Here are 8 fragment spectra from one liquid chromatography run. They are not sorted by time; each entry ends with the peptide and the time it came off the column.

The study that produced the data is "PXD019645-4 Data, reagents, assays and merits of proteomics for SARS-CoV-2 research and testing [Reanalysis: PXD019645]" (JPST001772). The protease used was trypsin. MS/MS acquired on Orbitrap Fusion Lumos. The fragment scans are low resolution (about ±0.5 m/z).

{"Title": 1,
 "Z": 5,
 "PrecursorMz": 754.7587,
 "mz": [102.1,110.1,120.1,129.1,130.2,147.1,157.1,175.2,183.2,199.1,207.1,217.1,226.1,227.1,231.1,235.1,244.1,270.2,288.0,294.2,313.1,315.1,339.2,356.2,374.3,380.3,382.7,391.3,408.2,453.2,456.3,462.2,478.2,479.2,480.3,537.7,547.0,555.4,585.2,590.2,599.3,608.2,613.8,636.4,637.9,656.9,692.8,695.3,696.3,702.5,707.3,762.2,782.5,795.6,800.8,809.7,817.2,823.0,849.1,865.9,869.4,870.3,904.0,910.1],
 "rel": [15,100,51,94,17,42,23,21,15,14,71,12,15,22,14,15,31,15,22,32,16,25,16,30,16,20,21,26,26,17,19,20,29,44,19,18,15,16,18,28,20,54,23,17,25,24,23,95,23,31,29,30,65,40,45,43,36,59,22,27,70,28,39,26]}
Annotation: {"110.1": "Imm-H", "695.3": "y_6", "129.1": "y_1-H2O", "207.1": "a_2", "869.4": "y_8", "782.5": "y_7", "823.0": "b_22 3+", "608.2": "y_5", "120.1": "Imm-F", "479.2": "y_4", "809.7": "b_14 2+", "147.1": "y_1", "294.2": "y_2", "702.5": "b_12 2+", "478.2": "b_4", "707.3": "b_6", "870.3": "y_8 isotope", "408.2": "y_3", "637.9": "b_11 2+", "696.3": "y_6 isotope", "462.2": "y_4-NH3", "456.3": "b_8 2+", "480.3": "y_4 isotope", "235.1": "b_2", "217.1": "b_2-H2O"}
Potential peptides:
- SFKDNDFGILHETLPEEVGHLSFNSSSSSEANFK	confident
RT (min): 12.9

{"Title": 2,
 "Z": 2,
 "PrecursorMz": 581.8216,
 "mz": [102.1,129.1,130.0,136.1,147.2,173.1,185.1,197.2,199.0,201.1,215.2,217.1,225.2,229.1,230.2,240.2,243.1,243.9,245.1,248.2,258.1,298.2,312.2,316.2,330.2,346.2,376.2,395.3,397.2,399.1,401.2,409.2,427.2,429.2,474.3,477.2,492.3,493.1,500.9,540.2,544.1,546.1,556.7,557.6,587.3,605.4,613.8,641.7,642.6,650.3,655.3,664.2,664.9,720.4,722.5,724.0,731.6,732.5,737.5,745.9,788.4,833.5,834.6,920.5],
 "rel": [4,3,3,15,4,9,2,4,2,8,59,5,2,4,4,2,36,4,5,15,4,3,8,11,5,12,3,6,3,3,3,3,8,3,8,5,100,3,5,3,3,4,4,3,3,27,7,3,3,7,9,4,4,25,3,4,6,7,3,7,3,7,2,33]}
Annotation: {"492.3": "y_4", "215.2": "a_2", "243.1": "b_2", "920.5": "y_8", "605.4": "y_5", "720.4": "y_6", "248.2": "y_2", "312.2": "b_3-H2O", "474.3": "y_4-H2O", "833.5": "y_7", "395.3": "y_3", "330.2": "b_3", "147.2": "y_1", "129.1": "y_1-H2O", "540.2": "b_5-H2O", "587.3": "y_5-H2O", "493.1": "y_4 isotope", "834.6": "y_7 isotope", "225.2": "b_2-H2O"}
Potential peptides:
- LESLDIPFTK	confident
RT (min): 12.7

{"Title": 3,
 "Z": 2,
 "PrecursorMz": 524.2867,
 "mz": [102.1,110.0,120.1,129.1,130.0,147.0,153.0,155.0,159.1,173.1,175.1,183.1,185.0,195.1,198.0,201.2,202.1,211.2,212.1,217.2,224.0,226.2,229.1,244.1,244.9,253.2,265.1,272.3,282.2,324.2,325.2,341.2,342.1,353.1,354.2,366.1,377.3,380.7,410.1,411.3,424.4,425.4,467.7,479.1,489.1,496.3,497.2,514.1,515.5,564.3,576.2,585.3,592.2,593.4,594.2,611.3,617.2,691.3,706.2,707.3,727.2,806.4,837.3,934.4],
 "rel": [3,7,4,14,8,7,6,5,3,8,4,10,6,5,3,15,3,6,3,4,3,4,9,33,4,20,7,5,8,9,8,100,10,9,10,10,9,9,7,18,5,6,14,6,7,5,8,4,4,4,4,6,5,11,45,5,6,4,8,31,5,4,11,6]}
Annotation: {"341.2": "y_3", "244.1": "y_2", "707.3": "b_6", "129.1": "y_1-H2O", "467.7": "y_8 2+", "593.4": "y_5", "837.3": "y_7", "183.1": "a_2", "324.2": "b_3-H2O or y_3-NH3", "706.2": "y_6", "110.0": "Imm-H", "147.0": "y_1", "934.4": "y_8", "211.2": "b_2", "592.2": "b_5", "226.2": "y_2-H2O", "576.2": "y_5-NH3"}
Potential peptides:
- LPMLHDPPK	confident
RT (min): 6.4

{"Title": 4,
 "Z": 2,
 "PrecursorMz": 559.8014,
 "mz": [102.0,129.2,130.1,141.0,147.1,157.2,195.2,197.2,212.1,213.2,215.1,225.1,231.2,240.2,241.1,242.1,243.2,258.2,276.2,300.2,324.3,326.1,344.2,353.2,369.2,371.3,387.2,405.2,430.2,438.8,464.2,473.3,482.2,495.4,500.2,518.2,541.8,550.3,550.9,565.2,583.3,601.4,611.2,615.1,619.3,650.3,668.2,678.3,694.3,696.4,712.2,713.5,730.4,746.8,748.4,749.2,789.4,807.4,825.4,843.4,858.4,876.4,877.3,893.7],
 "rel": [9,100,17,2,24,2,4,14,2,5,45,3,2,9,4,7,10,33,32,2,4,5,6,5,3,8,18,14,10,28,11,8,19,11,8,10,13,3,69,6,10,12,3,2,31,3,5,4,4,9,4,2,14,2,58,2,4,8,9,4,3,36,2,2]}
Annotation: {"129.2": "y_1-H2O", "550.9": "prec-H2O 2+", "748.4": "y_6", "215.1": "a_2", "876.4": "y_7", "258.2": "y_2-H2O", "276.2": "y_2", "619.3": "y_5", "438.8": "y_7 2+", "147.1": "y_1", "482.2": "b_4-H2O", "387.2": "y_3-H2O", "730.4": "y_6-H2O", "405.2": "y_3", "601.4": "b_5", "495.4": "y_8 2+", "243.2": "b_2", "518.2": "y_4", "583.3": "b_5-H2O", "696.4": "b_6-H2O", "102.0": "a_1", "825.4": "b_7-H2O", "371.3": "b_3", "353.2": "b_3-H2O", "843.4": "b_7", "225.1": "b_2-H2O", "858.4": "y_7-H2O", "749.2": "y_6 isotope", "877.3": "y_7 isotope"}
Potential peptides:
- ELKETLEEK	confident
RT (min): 4.6

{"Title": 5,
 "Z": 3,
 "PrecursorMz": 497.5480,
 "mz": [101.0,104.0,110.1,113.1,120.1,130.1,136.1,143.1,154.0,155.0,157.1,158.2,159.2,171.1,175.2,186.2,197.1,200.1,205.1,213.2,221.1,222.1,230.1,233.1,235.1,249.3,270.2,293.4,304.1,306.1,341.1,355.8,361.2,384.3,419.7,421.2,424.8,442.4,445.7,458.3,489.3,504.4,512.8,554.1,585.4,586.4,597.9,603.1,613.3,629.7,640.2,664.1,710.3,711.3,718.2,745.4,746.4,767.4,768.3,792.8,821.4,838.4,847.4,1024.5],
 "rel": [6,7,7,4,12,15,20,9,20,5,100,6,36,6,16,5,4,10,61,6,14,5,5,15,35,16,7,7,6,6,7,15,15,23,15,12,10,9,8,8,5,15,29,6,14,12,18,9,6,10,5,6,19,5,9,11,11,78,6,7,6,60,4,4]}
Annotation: {"157.1": "y_1-H2O", "767.4": "y_6", "205.1": "a_2", "838.4": "y_7", "159.2": "Imm-W", "512.8": "y_8 2+", "384.3": "y_6 2+", "710.3": "y_5", "175.2": "y_1", "361.2": "y_2", "233.1": "b_2", "355.8": "y_5 2+", "419.7": "y_7 2+", "629.7": "y_10 2+", "110.1": "Imm-H", "104.0": "Imm-M", "821.4": "y_7-NH3", "613.3": "y_4", "768.3": "y_6 isotope", "711.3": "y_5 isotope", "1024.5": "y_8"}
Potential peptides:
- TMSM(ox)WAGPDHWR	confident
RT (min): 8.1

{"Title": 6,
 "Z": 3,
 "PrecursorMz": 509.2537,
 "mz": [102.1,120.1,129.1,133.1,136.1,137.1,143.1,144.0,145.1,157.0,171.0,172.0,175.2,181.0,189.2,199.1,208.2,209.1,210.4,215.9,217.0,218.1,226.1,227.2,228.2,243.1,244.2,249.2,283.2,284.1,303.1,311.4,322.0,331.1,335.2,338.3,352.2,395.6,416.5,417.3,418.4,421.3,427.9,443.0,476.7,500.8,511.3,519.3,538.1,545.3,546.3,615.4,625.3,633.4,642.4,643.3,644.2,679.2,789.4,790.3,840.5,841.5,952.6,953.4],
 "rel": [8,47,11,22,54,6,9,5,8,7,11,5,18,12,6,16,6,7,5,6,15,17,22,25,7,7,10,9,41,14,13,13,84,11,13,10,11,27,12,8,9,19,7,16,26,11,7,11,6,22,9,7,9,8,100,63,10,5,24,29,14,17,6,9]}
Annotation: {"642.4": "y_5", "322.0": "y_5 2+", "136.1": "Imm-Y", "120.1": "Imm-F", "476.7": "y_7 2+", "789.4": "y_6", "226.1": "b_2-H2O", "545.3": "y_4", "175.2": "y_1", "443.0": "b_7 2+ or b_4-H2O", "303.1": "y_2", "244.2": "b_2", "546.3": "y_4 isotope", "102.1": "a_1", "157.0": "y_1-H2O", "952.6": "y_7"}
Potential peptides:
- ENC(cam)GIYFPEIKR	confident
RT (min): 9.6

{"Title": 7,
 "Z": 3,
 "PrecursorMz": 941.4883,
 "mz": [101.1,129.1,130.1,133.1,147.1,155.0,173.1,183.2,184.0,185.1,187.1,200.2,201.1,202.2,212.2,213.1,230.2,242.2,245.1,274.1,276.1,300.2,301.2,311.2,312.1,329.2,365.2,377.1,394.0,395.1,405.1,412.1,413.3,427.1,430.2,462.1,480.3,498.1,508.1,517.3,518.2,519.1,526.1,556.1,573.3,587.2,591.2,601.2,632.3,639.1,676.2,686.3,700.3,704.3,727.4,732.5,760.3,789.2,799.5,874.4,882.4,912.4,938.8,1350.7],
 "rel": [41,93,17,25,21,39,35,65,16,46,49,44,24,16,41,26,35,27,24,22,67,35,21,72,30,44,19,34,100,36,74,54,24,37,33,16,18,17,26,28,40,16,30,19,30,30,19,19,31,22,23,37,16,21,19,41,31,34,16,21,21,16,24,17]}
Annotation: {"129.1": "y_1-H2O", "311.2": "b_3-H2O", "412.1": "b_4-H2O", "329.2": "b_3", "732.5": "y_12 2+", "173.1": "a_2", "789.2": "y_13 2+", "430.2": "b_4", "760.3": "y_6", "632.3": "y_5", "517.3": "y_4", "938.8": "y_16 2+", "676.2": "y_11 2+", "147.1": "y_1", "882.4": "y_15 2+", "1350.7": "y_11"}
Potential peptides:
- EAQTLC(cam)DELSVLIGEQYLKDELKK	confident
RT (min): 15.0

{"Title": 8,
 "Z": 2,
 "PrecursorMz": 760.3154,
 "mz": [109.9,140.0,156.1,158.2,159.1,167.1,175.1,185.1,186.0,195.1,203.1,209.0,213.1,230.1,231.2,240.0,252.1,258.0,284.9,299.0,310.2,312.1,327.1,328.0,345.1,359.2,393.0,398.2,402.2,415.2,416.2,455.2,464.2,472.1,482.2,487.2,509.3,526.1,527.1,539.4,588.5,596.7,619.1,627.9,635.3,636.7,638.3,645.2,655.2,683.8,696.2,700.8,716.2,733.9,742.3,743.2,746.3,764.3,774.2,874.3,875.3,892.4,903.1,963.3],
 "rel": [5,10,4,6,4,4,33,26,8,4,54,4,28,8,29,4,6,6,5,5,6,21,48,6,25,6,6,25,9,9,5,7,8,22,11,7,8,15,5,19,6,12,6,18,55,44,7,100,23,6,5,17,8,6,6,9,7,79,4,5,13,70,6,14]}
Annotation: {"645.2": "y_10 2+", "764.3": "y_5", "892.4": "y_6", "635.3": "y_4", "203.1": "a_2", "175.1": "y_1", "231.2": "b_2", "213.1": "b_2-H2O", "472.1": "y_3", "312.1": "y_2", "539.4": "y_8 2+ or b_5-H2O", "700.8": "y_11-H2O 2+", "963.3": "y_7", "875.3": "y_6-NH3", "596.7": "y_9 2+", "482.2": "y_7 2+", "415.2": "a_4", "455.2": "y_3-NH3", "746.3": "y_5-H2O", "158.2": "y_1-NH3", "310.2": "b_3-H2O", "109.9": "Imm-H", "874.3": "y_6-H2O"}
Potential peptides:
- TEPDNAQEYC(cam)HR	confident
RT (min): 3.5